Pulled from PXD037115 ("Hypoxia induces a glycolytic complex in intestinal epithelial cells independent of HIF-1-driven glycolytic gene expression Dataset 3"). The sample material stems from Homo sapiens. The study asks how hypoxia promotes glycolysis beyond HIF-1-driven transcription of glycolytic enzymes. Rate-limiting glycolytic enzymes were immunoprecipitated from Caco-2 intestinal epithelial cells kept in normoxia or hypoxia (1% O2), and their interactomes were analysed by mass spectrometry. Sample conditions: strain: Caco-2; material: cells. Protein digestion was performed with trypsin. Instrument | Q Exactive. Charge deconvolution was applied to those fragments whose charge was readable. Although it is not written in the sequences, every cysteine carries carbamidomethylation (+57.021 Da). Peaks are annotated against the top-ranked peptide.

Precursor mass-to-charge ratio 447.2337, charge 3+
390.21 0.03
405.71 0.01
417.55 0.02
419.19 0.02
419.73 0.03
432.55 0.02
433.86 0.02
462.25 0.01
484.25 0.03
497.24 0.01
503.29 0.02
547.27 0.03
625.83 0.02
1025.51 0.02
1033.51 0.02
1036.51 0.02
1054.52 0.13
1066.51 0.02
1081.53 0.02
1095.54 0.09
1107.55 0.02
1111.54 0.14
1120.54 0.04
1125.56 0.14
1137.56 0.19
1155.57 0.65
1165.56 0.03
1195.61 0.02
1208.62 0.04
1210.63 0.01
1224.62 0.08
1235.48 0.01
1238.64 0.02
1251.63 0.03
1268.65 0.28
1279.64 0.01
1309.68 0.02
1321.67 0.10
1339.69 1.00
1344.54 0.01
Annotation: 390.21 y3, 503.29 y4, 484.25 y8++, 1054.52 y9, 1155.57 y10, 1268.65 y11, 1036.51 y9-H2O, 1137.56 y10-H2O, 1251.63 y11-NH3, 625.83 y11-H2O++, 1339.69 prec
Ranked matches:
#1 ALTSEIALLQSR plus a calcium ion in place of two protons (+37.947 Da), site not determined, fairly high
Source protein: Dolichyl-diphosphooligosaccharide--protein glycosyltransferase subunit 1 (RPN1, P04843)
Protein positions: 525-536
Observed mass: 1338.679 Da